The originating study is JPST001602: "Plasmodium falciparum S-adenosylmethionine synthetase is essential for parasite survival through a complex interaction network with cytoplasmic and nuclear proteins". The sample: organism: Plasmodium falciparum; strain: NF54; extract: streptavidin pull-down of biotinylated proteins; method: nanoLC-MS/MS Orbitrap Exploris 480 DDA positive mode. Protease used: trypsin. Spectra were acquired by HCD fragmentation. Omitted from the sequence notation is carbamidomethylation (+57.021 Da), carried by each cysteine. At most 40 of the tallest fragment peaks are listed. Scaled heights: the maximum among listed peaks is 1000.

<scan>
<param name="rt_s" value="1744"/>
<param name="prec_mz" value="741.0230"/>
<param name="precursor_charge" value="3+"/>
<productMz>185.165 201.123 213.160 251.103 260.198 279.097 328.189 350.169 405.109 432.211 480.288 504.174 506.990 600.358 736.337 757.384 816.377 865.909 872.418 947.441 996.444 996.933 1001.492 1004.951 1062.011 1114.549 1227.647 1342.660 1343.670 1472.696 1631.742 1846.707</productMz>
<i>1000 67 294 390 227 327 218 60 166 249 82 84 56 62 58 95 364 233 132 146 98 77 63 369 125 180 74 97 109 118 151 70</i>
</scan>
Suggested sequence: VLDYVCEDINKDNYGYIK
Probability: 99%
Molecular formula: C99H149N23O33S
Precursor mass error: +2.8 ppm
Matched intensity: 83%
Bonds covered: 11 of 17
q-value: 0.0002
Matched peaks: 260.198 is y2; 480.288 is y4; 757.384 is y6; 872.418 is y7; 1114.549 is y9; 1227.647 is y10; 1342.660 is y11; 1631.742 is y13; 816.377 is y13²⁺; 865.909 is y14²⁺; 947.441 is y15²⁺; 1004.951 is y16²⁺; 213.160 is b2; 328.189 is b3; 996.444 is y16-NH3²⁺; 185.165 is a2; 251.103 is int. DY-CO; 279.097 is int. DY; 405.109 is int. CED; 504.174 is int. VCED; 1343.670 is y11+i